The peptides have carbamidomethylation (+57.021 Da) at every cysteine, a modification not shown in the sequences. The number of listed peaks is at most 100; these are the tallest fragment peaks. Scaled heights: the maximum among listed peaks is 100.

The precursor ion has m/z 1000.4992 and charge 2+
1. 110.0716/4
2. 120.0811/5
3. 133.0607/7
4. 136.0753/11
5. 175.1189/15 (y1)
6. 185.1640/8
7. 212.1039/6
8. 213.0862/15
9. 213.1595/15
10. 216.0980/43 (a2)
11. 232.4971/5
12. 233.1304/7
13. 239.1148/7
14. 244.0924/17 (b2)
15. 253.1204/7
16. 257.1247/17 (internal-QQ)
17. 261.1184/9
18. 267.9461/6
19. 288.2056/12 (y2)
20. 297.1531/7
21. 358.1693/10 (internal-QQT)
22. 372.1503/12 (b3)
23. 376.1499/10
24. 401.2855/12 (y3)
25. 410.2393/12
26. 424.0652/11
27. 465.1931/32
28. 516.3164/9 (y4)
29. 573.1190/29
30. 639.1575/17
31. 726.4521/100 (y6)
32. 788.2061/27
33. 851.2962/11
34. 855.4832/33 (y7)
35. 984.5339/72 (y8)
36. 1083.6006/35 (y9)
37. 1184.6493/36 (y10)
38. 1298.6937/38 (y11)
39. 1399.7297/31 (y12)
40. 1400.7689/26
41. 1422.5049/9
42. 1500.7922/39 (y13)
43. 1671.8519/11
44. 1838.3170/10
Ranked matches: {"DQQQTTNTVEEPLDLIR": 0.99}
Modified residues: none
Monoisotopic mass: 1998.9858 Da
Precursor mass error: -1.0 ppm
Matched intensity: 62%
Source protein: U6 snRNA-associated Sm-like protein LSm3 (LSM3, P62310)
Position in protein: 6-22
Organism: Homo sapiens

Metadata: The sample derives from Homo sapiens. Fragmentation | HCD.